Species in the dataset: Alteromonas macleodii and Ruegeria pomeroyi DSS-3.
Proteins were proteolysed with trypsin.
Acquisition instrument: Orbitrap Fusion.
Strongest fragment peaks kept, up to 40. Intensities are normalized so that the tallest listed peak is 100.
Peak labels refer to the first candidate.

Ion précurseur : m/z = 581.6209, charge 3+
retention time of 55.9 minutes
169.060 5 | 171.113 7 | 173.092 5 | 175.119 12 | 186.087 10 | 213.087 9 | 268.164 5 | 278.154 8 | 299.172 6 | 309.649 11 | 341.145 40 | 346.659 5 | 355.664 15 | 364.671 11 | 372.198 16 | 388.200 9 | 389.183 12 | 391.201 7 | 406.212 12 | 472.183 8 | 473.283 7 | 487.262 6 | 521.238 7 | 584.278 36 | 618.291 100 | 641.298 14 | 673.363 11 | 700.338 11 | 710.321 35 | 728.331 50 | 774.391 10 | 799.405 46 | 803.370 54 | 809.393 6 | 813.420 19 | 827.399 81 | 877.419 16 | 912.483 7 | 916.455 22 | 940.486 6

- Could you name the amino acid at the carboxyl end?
  Lysine, K.

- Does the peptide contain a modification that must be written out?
  Yes, it is modified: deamidation on N6.

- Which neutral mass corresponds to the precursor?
  That works out to 1741.841 Da: (m/z − 1.00728) × 3.

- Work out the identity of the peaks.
  171.113 (IG internal), 186.087 (GQ internal), 213.087 (PN(deam) internal), 278.154 (y2), 299.172 (IGQ internal), 309.649 (y5++), 341.145 (QPD internal), 355.664 (b8-H2O++), 364.671 (b8++), 372.198 (b4), 388.200 (y3-H2O), 389.183 (y3-NH3), 406.212 (y3), 472.183 (PDQM internal), 521.238 (y4), 584.278 (b6), 618.291 (y5), 641.298 (b7), 700.338 (a8), 710.321 (b8-H2O), 728.331 (b8), 799.405 (a9), 803.370 (y7), 809.393 (b9-H2O), 827.399 (b9), 912.483 (a10), 916.455 (y8), 940.486 (b10)

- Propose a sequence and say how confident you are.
  RGTGPN(deam)GSVIGQPDQMK, probability 98%

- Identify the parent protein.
  Peptidyl-prolyl cis-trans isomerase (SPO2233, Q5LR96, Ruegeria pomeroyi), residues 159 to 175.

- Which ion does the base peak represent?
  That's y5 at m/z 618.291, in other words the last 5 residues (PDQMK), charge 1+.

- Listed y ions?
  y2, y3, y4, y5, y7 and y8.

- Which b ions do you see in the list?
  b4, b6, b7, b8, b9 and b10.